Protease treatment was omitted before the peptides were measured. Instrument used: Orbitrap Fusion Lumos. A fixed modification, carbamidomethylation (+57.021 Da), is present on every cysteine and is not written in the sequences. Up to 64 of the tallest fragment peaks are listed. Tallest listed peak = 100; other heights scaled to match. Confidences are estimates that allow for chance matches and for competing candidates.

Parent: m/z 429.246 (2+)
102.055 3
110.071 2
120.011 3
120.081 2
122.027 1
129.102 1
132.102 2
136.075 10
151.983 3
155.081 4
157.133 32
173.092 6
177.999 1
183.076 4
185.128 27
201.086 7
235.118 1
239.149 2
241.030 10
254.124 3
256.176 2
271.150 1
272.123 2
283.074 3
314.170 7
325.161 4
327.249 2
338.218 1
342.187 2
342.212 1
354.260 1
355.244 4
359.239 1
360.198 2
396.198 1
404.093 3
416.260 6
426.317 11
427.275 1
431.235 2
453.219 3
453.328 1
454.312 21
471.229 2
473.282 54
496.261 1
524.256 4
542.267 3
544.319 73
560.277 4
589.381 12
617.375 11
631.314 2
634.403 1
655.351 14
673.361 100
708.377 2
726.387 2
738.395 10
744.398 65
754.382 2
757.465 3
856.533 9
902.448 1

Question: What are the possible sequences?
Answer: {"LAEAGGRAL": "99%"}

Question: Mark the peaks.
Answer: y1 +L 132.10, y3 +RA 359.24, y4 +G 416.26, y5 +G 473.28, y6 +A 544.32, y7 +E 673.36, y8 +A 744.40, b2 +LA 185.13, b3 +E 314.17, b7 655.35, b8 +A 726.39, y3-NH3 342.21, b8-H2O 708.38, a2 157.13, AE-CO internal 173.09, AE-H2O internal 183.08, AE internal 201.09, GGR internal 271.15, AEA internal 272.12, AGGR internal 342.19, E immonium 102.06

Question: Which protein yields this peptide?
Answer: Mitochondrial inner membrane m-AAA protease component paraplegin (SPG7, Q9UQ90, Homo sapiens), residues 52 to 60.

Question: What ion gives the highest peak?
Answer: m/z 673.361, ion y7, the last 7 residues (EAGGRAL), charge 1+.